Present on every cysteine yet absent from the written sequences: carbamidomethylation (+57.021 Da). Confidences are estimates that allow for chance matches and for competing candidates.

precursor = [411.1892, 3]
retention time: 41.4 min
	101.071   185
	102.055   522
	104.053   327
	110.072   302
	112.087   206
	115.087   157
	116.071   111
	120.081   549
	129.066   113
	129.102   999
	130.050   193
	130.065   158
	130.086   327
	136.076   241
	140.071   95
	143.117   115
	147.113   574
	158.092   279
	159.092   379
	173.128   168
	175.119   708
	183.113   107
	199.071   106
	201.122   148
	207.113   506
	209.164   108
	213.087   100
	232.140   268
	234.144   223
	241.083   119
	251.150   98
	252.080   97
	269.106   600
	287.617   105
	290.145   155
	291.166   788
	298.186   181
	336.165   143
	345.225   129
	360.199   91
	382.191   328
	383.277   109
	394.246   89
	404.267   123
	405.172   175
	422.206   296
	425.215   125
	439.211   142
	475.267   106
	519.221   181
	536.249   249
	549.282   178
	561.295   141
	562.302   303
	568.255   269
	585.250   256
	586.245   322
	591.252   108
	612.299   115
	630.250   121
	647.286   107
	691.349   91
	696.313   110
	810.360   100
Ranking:
1) MHLGEQNMGSK (confidence 99%)
Mods: none; Formula: C49H82N16O17S2; Monoisotopic mass: 1230.5485 Da; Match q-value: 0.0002; Protein: Organic solute transporter subunit alpha (Slc51a, Q8R000); Position in protein: 245-255; Species: Mus musculus
Assigned peaks:
mz,ion
101.071,Imm-Q
102.055,Imm-E
104.053,Imm-M
110.072,Imm-H
129.102,y(1)-H2O+
130.086,y(1)-NH3+
147.113,y(1)+
234.144,y(2)+
269.106,b(2)+
291.166,y(3)+
382.191,b(3)+
422.206,y(4)+
439.211,b(4)+
519.221,y(5)-NH3+
536.249,y(5)+
568.255,b(5)+
647.286,y(6)-NH3+
696.313,b(6)+
810.360,b(7)+

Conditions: Organism of origin: Mus musculus. The sample: genotype: wild type; material: intestine; extract: integral membrane fraction (carbonate-extracted); time: adult. The proteins were cleaved with trypsin.